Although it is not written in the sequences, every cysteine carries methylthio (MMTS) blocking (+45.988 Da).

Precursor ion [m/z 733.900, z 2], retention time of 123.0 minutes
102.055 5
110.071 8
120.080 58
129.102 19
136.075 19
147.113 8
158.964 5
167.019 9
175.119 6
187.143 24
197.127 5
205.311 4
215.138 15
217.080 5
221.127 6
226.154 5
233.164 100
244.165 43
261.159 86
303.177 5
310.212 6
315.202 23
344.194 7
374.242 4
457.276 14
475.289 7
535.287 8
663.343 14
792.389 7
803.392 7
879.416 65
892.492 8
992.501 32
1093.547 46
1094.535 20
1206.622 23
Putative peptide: LFLTLSEQGYAPK, probability 0.99
PTMs: none
Calculated monoisotopic mass: 1465.7817 Da
Explained intensity: 88%
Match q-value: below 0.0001
Precursor neutral mass: 1465.785 Da
Residues whose order the peaks leave open: L1-F2, G9-Y10
Explained peaks:
Imm-E	102.06
Imm-F	120.08
y1-H2O	129.10
Imm-Y	136.08
y1	147.11
internal LT-CO	187.14
internal LT-H2O	197.13
internal LT	215.14
internal SE	217.08
y2-H2O	226.15
a2	233.16
y2	244.17
b2	261.16
y3	315.20
b3	374.24
b4-H2O	457.28
b4	475.29
y5	535.29
y6	663.34
y7	792.39
y8	879.42
y9	992.50
y10	1093.55
y11	1206.62

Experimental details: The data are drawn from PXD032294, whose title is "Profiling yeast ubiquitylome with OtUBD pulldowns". Biological source: Saccharomyces cerevisiae. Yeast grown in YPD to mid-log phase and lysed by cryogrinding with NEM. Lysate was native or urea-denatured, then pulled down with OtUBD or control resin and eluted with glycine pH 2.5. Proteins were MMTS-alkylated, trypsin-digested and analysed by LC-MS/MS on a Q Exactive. Sample conditions: material: whole cell lysate, affinity pulldown eluate; medium: YPD; time: mid-exponential phase. Proteolysis: trypsin. The data come from Q Exactive.